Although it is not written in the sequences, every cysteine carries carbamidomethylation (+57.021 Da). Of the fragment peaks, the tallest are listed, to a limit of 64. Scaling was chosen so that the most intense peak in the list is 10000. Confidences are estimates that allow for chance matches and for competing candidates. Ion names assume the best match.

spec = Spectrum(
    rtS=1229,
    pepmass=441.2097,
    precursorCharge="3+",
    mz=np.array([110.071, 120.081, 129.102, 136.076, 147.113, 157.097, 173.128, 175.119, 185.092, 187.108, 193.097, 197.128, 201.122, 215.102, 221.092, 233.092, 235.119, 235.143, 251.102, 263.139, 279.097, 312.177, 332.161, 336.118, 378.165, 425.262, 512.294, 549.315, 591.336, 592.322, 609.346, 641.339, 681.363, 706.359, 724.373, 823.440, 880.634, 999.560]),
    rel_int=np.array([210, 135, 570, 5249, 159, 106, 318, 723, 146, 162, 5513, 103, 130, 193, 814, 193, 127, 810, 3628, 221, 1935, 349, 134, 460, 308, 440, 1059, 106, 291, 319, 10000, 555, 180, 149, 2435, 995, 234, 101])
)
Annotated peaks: {"y1": 175.119, "y2": 312.177, "y3": 425.262, "y4": 512.294, "y5": 609.346, "y6": 724.373, "y7": 823.440, "b2": 221.092, "b3": 336.118, "y5-H2O": 591.336, "y5-NH3": 592.322, "y6-H2O": 706.359, "a2": 193.097, "int(PS-CO)": 157.097, "int(SL-CO)": 173.128, "int(PS)": 185.092, "int(VD-CO)": 187.108, "int(SL)": 201.122, "int(VD)": 215.102, "int(YV-CO)": 235.143, "int(YD-CO)": 251.102, "int(YV)": 263.139, "int(YD)": 279.097, "int(DYV)": 378.165, "imm(H)": 110.071, "imm(Y)": 136.076}
Proposed sequence: GYDYVDPSLHR
Reliability: very strong, 99%
Modifications: none
Error: -2.0 ppm
Share of listed intensity explained: 93%
Bonds covered: 9 of 10
Neutral mass: 1320.607 Da
Residues whose order the peaks leave open: G1-Y2

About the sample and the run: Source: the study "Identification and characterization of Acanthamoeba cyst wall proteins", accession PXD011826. The sample derives from Acanthamoeba castellanii str. Neff. Cysts bead-beaten, cyst walls purified on Percoll gradient and membrane filtration, reduced, alkylated, trypsin or chymotrypsin digestion; C18 nanoUPLC, 2-40% ACN gradient 40 or 90 min, Q Exactive or Q Exactive HF, data-dependent. Conditions of this sample: strain: Neff; material: purified mature cyst walls. Enzymatic digestion was performed using trypsin.